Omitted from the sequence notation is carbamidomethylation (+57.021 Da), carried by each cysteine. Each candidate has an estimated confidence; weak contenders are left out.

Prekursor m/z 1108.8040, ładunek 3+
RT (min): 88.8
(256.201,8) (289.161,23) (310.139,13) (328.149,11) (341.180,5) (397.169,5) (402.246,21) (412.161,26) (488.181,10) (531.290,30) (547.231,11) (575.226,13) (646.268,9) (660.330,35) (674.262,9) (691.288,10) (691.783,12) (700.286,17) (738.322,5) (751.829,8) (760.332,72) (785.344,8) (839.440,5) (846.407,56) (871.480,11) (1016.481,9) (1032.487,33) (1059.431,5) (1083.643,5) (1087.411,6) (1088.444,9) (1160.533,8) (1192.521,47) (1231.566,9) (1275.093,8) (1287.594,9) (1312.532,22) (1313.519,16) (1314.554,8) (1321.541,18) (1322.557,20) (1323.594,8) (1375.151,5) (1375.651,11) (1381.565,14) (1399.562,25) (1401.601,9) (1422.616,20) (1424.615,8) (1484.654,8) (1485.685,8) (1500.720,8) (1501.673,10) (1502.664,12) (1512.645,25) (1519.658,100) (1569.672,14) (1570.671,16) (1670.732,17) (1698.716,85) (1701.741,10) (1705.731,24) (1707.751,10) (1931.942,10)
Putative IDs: {"[Acetyl]-QWNYACMPTPQSLGEPTECWWEEINR": "very likely, 90%"}
Modifications: acetylation on the N-terminus
Formula: C146H206N38O46S3
Precursor mass error: -6.3 ppm
Bonds covered: 11 of 25
Precursor neutral mass: 3323.390 Da
Residues the ladder does not order: Q1-W2, N3-L13, G14-E15, T17-E18, N25-R26
Annotation: 289.161 y_2 | 310.139 internal EPT-H2O | 328.149 internal EPT | 402.246 y_3 | 488.181 internal PTEC | 531.290 y_4 | 660.330 y_5 | 674.262 internal PTECW | 751.829 y_11-NH3++ | 760.332 y_11++ | 846.407 y_6 | 1032.487 y_7 | 1192.521 y_8 | 1422.616 y_10 | 1484.654 y_24++ | 1501.673 y_11-H2O | 1502.664 y_11-H2O iso1 | 1519.658 y_11 | 1705.731 y_13

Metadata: Origin (species): Homo sapiens. The sample: material: lung tissue; clinical group: lung adenocarcinoma tumor; method: nanoLC-MS/MS, Q Exactive Plus, data-dependent, label-free. Protein cleavage by trypsin. Acquired with HCD fragmentation.